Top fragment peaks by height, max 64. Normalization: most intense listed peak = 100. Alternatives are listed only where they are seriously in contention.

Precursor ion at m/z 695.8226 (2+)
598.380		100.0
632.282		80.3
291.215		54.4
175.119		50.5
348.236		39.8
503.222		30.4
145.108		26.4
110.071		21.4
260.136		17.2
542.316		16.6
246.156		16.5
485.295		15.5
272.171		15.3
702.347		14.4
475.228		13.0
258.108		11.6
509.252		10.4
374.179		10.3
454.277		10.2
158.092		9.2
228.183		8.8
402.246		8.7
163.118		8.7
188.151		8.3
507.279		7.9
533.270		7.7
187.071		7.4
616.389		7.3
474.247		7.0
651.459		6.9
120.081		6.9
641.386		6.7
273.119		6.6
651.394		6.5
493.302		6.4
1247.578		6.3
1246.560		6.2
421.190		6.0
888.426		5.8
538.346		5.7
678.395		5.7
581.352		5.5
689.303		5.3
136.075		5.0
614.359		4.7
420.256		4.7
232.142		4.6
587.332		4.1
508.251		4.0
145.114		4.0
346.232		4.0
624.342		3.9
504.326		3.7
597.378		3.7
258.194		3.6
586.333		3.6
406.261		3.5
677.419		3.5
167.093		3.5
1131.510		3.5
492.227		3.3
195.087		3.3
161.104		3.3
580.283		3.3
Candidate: (+144.10)-DNEWC(+57.02)GHGK(+144.10)
Probability correct: 99%
Alternative assignments: -
Modified residues: an iTRAQ 4-plex tag on the N-terminus, carbamidomethylation on C5 and an iTRAQ 4-plex tag on K9
Formula: C53[13C]6H87N17[15N]2O18S
Calculated monoisotopic mass: 1389.6339 Da
Mass error: -2.4 ppm
Intensity explained: 35%
Cleavages seen: 8 of 8
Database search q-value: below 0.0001
Residues whose order the peaks leave open: none
Labelled peaks: 291.215: y1+, 348.236: y2+, 485.295: y3+, 542.316: y4+, 702.347: y5+, 888.426: y6+, 1131.510: y8+, 260.136: b1+, 374.179: b2+, 503.222: b3+, 689.303: b4+, 232.142: a1+, 475.228: a3+, 110.071: imm(H), 145.108: intact tag

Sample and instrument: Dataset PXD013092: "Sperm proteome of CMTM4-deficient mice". The specimen is from Mus musculus. Sample conditions: material: sperm; itraq mix: Cmtm4 knockout and wild type. The peptides come from proteins digested with trypsin. The peptides were measured on Q Exactive.